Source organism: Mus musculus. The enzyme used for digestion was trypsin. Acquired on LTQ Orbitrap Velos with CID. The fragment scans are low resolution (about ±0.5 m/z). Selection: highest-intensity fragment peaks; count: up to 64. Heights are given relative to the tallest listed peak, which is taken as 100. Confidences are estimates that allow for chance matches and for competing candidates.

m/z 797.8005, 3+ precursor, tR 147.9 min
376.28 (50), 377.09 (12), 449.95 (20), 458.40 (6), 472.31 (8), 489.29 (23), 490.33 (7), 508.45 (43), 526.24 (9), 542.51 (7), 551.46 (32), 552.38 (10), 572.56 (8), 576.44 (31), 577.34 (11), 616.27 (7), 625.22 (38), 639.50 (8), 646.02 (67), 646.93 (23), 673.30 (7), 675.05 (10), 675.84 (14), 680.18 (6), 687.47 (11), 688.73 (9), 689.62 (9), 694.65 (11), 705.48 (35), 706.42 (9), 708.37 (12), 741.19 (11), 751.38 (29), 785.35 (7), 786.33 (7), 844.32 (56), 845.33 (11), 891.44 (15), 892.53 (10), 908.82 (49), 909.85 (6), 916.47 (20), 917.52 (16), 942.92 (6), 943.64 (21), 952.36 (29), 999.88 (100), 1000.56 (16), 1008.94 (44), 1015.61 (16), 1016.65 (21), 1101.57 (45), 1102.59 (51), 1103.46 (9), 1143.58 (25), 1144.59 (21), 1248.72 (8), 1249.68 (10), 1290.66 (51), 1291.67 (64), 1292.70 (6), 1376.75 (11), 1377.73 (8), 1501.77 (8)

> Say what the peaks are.
y1 +K[TMT6plex]: 376.28
y2 +L: 489.29
y3 +S: 576.44
y4 +E: 705.48
y5 +W: 891.44
y7 +PL: 1101.57
y7^2: 551.46
y8 +F: 1248.72
y8^2: 625.22
y9 +Q: 1376.75
y9^2: 688.73
b6: 916.47
b7 +V: 1015.61
b7^2: 508.45
b8 +Q: 1143.58
b8^2: 572.56
b9 +F: 1290.66
b9^2: 646.02
b10^2 +P: 694.65
b11^2 +L: 751.38
b12^2 +W: 844.32
b13^2 +E: 908.82
b15^2 +SL: 1008.94
b5-H2O: 785.35
b14-H2O^2: 942.92
b2 or y2-NH3: 472.31
y1 M+1: 377.09
y2 M+1: 490.33
y3 M+1: 577.34
y4 M+1: 706.42
y5 M+1: 892.53
b8 M+1: 1144.59
y9 M+1: 1377.73

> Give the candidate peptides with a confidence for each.
[TMT6plex]-EIPFSLVQFPLWESLK[TMT6plex]
Certainty: 99%

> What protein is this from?
Mitochondrial S-adenosylmethionine carrier protein (Slc25a26, Q5U680), residues 151 to 166.

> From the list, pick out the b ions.
b6, b7, b8, b9, b10, b11, b12, b13 and b15.